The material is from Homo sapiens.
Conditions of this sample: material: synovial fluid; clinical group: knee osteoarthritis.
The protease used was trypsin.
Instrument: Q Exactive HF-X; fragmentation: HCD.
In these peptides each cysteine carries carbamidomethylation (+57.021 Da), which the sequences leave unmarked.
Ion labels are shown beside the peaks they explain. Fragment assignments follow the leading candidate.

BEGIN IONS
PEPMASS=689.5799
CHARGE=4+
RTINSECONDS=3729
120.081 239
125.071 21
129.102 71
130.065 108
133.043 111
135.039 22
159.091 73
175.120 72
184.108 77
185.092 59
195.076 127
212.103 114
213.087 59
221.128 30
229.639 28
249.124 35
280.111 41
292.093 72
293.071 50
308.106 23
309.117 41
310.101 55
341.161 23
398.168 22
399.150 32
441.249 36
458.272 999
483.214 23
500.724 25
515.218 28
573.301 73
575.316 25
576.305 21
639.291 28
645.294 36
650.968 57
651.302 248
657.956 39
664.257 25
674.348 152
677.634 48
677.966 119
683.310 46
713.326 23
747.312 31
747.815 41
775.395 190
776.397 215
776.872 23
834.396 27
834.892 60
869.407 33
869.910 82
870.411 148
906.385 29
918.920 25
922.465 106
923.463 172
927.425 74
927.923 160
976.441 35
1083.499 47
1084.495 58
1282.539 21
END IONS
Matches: no reliable match
Measured neutral mass: 2754.290 Da